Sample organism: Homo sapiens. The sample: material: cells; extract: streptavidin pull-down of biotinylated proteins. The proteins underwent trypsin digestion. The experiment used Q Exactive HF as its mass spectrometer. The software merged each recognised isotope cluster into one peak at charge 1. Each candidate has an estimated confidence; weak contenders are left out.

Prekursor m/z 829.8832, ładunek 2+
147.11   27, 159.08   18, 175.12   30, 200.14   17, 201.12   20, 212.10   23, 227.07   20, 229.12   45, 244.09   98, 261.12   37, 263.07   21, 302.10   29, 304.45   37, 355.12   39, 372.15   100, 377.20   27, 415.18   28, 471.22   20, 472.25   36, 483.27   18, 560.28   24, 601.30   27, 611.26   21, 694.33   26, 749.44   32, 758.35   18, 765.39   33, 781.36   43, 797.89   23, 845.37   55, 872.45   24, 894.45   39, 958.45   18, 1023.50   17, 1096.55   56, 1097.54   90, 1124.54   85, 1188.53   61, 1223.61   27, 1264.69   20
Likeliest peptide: DQQVTEISFSM[Oxidation]TEK
Confidence: 99%
Modified residues: oxidation on M11; Molecular formula: C69H111N17O28S; Theoretical neutral mass: 1657.7505 Da; Share of listed intensity explained: 49%; Bond coverage: 9 of 13; Protein match: Golgin subfamily B member 1 (GOLGB1, Q14789); Protein's organism: Homo sapiens; Observed mass: 1657.752 Da; Residues whose order the peaks leave open: D1-Q2, T5-E6, S10-M11, T12-E13
Fragment assignments: 147.11 [y(1)+ +K], 377.20 [y(3)+ +TE], 611.26 [y(5)+ +SM[Oxidation]], 758.35 [y(6)+ +F], 845.37 [y(7)+ +S], 958.45 [y(8)+ +I], 1188.53 [y(10)+ +TE], 244.09 [b(2)+ +DQ], 372.15 [b(3)+ +Q], 471.22 [b(4)+ +V], 694.33 [y(6)-CH4SO+], 781.36 [y(7)-CH4SO+], 1023.50 [y(9)-CH4SO+], 1124.54 [y(10)-CH4SO+], 1223.61 [y(11)-CH4SO+], 227.07 [b(2)-NH3+], 355.12 [b(3)-NH3+]